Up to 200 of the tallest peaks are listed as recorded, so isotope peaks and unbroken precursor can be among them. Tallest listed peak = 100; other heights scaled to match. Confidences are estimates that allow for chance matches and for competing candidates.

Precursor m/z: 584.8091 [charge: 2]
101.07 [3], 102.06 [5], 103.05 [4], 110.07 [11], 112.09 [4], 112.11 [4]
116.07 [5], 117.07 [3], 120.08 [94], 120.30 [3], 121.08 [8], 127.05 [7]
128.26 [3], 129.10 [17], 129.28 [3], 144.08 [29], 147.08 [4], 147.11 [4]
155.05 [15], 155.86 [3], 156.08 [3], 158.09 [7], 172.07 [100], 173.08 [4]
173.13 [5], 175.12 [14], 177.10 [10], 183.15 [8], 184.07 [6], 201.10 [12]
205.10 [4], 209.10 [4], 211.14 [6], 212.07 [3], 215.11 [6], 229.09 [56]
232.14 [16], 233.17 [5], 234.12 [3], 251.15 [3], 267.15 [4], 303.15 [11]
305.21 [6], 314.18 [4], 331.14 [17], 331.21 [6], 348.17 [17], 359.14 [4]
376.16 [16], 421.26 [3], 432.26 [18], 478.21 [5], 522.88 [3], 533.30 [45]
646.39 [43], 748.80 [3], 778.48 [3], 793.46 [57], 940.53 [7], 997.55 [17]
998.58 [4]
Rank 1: (cam)-GGGFFLTTVGR (likely)
Measured neutral mass: 1167.604 Da
Fragment ions: [(172.07, "b2"), (120.08, "immonium F"), (793.46, "y7"), (229.09, "b3"), (533.30, "y5"), (646.39, "y6"), (144.08, "a2"), (432.26, "y4"), (348.17, "a4"), (997.55, "y9"), (232.14, "y2"), (376.16, "b4"), (175.12, "y1"), (201.10, "a3"), (121.08, "immonium F M+1"), (940.53, "y8"), (158.09, "y1-NH3"), (331.21, "y3"), (215.11, "y2-NH3"), (112.09, "immonium R-NH3"), (314.18, "y3-NH3"), (173.08, "b2 M+1")]

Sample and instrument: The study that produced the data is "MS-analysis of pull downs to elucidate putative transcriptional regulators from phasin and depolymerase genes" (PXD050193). The biological material was derived from Cupriavidus necator H16. Biotinylated promoter DNA on streptavidin magnetic beads pulled down proteins from French-press lysates. Eluates were separated by SDS-PAGE, then in-gel reduced, alkylated and trypsin-digested, and desalted on C18 StageTips. Analysis used a 50 cm C18 nanoLC column on a Q Exactive HF, DDA top10 HCD. Sample details: strain: Re2058/pCB113 (derived from H16); material: promoter pull-down eluate from crude protein extract; medium: mineral salts medium with canola oil and urea; treatment: promoter DNA pull-down. Peptides were produced with trypsin as the protease. MS/MS acquired on Q Exactive HF. Processing: isotope clusters collapsed and converted to charge 1; other peaks left as measured.